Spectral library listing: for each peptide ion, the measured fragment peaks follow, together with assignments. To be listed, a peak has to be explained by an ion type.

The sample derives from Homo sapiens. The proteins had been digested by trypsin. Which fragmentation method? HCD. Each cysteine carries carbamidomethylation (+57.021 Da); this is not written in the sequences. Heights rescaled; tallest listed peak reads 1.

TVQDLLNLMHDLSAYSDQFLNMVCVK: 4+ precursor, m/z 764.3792
120.08 [1.00](imm F)  173.13 [0.76](a_2)  750.37 [0.70](y_6)  136.08 [0.68](imm Y)  406.21 [0.51](y_3)
863.45 [0.42](y_7)  201.12 [0.34](b_2)  505.28 [0.30](y_4)  636.32 [0.26](y_5)  244.09 [0.25](int. QD)
101.07 [0.24](imm Q)  147.11 [0.24](y_1)  129.10 [0.20](y_1-H2O)  1010.53 [0.20](y_8)  203.07 [0.16](int. SD)
130.09 [0.16](y_1-NH3)  228.14 [0.14](int. VQ)  731.87 [0.13](b_13-H2O^2)  246.18 [0.12](y_2)  331.13 [0.11](int. SDQ)
232.11 [0.11](int. VC-CO)  1011.52 [0.10](b_9-NH3)  133.04 [0.09](imm C(cam))  260.11 [0.09](int. VC)  233.17 [0.08](int. FL-CO)
251.10 [0.08](int. YS)  767.39 [0.08](b_7-NH3)  357.18 [0.07](int. QDL)  110.07 [0.07](imm H)  640.82 [0.07](b_11^2)
345.16 [0.04](int. NMV)  235.11 [0.04](int. AY)  444.21 [0.04](b_4)  104.05 [0.04](imm M)  207.11 [0.04](int. AY-CO)
329.18 [0.04](b_3)  631.81 [0.04](b_11-H2O^2)  246.09 [0.03](int. NM)  229.12 [0.03](int. DL)  261.16 [0.03](int. FL)
231.12 [0.03](int. MV)  776.40 [0.03](b_14^2)  494.19 [0.03](int. YSDQ)  276.14 [0.03](int. QF)
Certainty: 99%

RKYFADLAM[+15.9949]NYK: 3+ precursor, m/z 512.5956
642.29 [1.00](y_5)  120.08 [0.82](imm F)  755.38 [0.38](y_6)  129.10 [0.37](y_1-H2O)  578.30 [0.35](b_4-NH3)
136.08 [0.34](imm Y)  781.39 [0.26](b_6)  870.41 [0.26](y_7)  666.37 [0.26](b_5)  571.26 [0.25](y_4)
147.11 [0.22](y_1)  691.38 [0.21](y_6-CH4SO)  595.34 [0.11](b_4)  507.26 [0.10](y_4-CH4SO)  424.22 [0.09](y_3)
130.09 [0.09](y_1-NH3)  285.20 [0.06](b_2)  310.17 [0.05](y_2)  185.13 [0.04](int. LA)
Certainty: 99%

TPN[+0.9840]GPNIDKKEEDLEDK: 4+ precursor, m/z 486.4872
461.22 [1.00](y_16^4)  461.48 [0.99](y_16^4 iso1)  582.28 [0.43](y_15^3)  567.29 [0.38](y_9^2)  262.14 [0.38](y_2)
614.63 [0.36](y_16^3)  147.11 [0.30](y_1)  504.27 [0.24](y_4)  543.94 [0.23](y_14^3)  171.11 [0.23](a_2)
524.93 [0.23](y_13^3)  877.38 [0.22](y_7)  1005.47 [0.22](y_8)  373.17 [0.17](y_3-H2O)  872.92 [0.15](y_15^2)
619.29 [0.15](y_5)  481.20 [0.15](int. PN[+0.9840]GPN)  213.09 [0.15](int. PN[+0.9840])  815.40 [0.14](y_14^2)  199.11 [0.13](b_2)
681.84 [0.12](y_11^2 iso1)  748.34 [0.12](y_6)  681.34 [0.12](y_11^2)  391.18 [0.11](y_3)  738.37 [0.11](y_12^2)
244.13 [0.10](y_2-H2O)  786.89 [0.10](y_13^2)  371.16 [0.09](b_4)
Certainty: 99%